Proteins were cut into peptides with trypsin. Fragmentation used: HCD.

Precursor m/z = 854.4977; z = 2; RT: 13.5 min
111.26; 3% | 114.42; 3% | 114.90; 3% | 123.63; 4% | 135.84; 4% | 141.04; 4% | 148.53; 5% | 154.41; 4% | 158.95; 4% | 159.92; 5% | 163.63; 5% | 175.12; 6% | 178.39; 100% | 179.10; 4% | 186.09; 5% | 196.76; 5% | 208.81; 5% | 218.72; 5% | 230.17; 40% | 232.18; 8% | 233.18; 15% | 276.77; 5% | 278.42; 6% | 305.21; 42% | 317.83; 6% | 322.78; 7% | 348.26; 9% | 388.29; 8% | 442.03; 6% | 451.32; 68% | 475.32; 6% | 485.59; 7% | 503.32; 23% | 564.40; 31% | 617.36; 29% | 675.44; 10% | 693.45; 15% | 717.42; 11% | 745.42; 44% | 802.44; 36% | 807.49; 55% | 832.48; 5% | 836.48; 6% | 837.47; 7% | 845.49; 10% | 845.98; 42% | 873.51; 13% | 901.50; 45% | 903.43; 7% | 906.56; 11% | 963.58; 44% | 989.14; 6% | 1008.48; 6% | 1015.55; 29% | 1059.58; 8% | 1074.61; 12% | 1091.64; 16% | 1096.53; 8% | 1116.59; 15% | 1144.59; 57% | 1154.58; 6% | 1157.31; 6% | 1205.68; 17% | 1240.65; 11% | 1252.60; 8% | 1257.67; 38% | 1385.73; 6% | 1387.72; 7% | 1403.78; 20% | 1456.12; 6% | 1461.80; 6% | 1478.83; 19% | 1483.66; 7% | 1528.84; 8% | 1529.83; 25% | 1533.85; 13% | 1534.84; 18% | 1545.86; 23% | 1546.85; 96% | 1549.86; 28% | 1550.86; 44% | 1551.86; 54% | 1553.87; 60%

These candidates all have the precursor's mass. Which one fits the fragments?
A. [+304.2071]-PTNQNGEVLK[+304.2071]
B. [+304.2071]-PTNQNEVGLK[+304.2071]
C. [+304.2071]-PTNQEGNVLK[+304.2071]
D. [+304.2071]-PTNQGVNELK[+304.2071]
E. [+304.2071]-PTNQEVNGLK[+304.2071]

Answer: D
Count of matched b and y ions: 10 for A, 10 for B, 10 for C, 16 for D and 10 for E.

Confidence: 99%
Annotation: int QG at 186.09 | intact tag at 305.21 | y1 at 451.32 | a2 at 475.32 | b2 at 503.32 | y2 at 564.40 | b3 at 617.36 | y3-H2O at 675.44 | y3 at 693.45 | a4 at 717.42 | b4 at 745.42 | b5 at 802.44 | y4 at 807.49 | prec-H2O++ at 845.49 | prec-NH3++ at 845.98 | a6 at 873.51 | b6 at 901.50 | y5 at 906.56 | y6 at 963.58 | b7 at 1015.55 | y7-NH3 at 1074.61 | y7 at 1091.64 | a8 at 1116.59 | b8 at 1144.59 | y8 at 1205.68 | b9-NH3 at 1240.65 | b9 at 1257.67